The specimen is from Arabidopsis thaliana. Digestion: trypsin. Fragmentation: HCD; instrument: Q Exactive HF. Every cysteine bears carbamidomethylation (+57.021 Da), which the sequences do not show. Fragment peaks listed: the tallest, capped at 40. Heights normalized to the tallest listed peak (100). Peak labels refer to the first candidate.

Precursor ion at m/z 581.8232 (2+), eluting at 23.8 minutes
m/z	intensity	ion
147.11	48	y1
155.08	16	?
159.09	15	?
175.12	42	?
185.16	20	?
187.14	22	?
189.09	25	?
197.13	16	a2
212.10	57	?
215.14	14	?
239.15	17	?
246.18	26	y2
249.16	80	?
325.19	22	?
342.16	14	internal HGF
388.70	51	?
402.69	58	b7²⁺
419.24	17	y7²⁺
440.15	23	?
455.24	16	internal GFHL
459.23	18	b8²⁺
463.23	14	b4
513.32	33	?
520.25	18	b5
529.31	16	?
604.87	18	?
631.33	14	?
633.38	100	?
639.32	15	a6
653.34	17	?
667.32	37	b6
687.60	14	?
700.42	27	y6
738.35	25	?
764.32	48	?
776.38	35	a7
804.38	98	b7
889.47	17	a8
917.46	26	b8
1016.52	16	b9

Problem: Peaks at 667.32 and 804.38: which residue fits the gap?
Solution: Spacing 137.06 -> histidine (H), residue mass 137.06.

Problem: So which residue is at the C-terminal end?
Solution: Lysine [K].

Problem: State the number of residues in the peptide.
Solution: Number of residues: 10.

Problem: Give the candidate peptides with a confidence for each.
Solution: (pyro)-QITHGFHLVK
Chance of being right: 99%
Other candidates: none